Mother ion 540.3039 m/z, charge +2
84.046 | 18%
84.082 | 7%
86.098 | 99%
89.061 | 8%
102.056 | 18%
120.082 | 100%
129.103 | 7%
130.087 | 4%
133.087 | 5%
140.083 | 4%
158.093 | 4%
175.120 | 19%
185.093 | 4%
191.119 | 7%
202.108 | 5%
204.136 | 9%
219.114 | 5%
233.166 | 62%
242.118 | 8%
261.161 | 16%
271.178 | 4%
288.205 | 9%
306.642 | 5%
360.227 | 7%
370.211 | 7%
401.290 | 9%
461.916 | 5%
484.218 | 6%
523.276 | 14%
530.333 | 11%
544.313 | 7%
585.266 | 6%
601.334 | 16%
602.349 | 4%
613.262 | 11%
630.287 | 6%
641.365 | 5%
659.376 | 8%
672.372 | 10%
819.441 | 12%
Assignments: 120.082 immonium F | 86.098 immonium L/I | 233.166 a2 | 601.334 y7 | 261.161 b2 | 819.441 y9 | 672.372 y8 | 204.136 y2 | 544.313 y6 | 129.103 y1-H2O | 84.082 immonium K-NH3 | 191.119 internal-FA-CO | 360.227 y4 | 219.114 internal-FA | 185.093 internal-PS | 130.087 y1-NH3
Assignment: FIFAGPSGVGK
How sure: 99%
Modified residues: none; Elemental formula: C52H78N12O13; Mass error: +11.2 ppm; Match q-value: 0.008; Protein match: ATP-dependent Clp protease ATP-binding subunit ClpC1 (clpC1, A0R574); Residues: 549-559; Organism: Mycolicibacterium smegmatis; Residues the ladder does not order: F1-I2, P6-S7, G8-V9, G10-K11

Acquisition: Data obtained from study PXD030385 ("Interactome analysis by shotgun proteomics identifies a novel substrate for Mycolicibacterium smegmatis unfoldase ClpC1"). The sample originates from Mycolicibacterium smegmatis MC2 155. Recorded for this sample: strain: MC2155; treatment: anti-FLAG co-immunoprecipitation. Proteolytic enzyme: trypsin. What were the spectra measured on? Q Exactive.